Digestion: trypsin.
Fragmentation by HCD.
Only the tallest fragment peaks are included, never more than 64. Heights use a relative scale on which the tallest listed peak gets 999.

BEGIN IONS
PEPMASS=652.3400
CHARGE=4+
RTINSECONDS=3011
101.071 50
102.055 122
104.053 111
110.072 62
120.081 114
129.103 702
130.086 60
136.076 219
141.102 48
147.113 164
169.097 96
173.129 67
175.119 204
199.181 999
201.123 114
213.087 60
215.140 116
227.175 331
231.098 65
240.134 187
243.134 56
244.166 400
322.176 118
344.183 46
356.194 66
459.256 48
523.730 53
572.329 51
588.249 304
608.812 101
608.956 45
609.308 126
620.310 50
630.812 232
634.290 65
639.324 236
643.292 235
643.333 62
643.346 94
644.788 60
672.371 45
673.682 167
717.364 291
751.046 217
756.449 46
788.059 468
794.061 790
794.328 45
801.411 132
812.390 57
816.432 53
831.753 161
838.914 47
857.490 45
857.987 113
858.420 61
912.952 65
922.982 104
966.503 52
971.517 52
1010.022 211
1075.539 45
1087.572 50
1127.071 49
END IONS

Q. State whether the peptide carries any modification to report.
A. No.

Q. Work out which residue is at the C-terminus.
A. K, that is, lysine.

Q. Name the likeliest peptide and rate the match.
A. IIETMSSSKLSNVEASKENVSQPK, probability 0.99

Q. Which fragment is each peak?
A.
199.18: a2
794.06: y22 3+
129.10: y1-H2O
244.17: y2
227.18: b2
717.36: y20 3+
751.05: y21 3+
1010.02: y19 2+
673.68: y19 3+
147.11: y1
831.75: y23 3+
801.41: y7
609.31: y11 2+ iso1
102.06: immonium E
215.14: int. IE-CO
201.12: int. LS
104.05: immonium M
922.98: y17 2+
608.81: y11 2+
173.13: int. LS-CO
231.10: int. ET
213.09: int. ET-H2O
130.09: y1-NH3
243.13: int. IE
966.50: y18 2+
1087.57: y10
101.07: immonium Q
459.26: y4
344.18: int. IET
672.37: y6
1075.54: y20 2+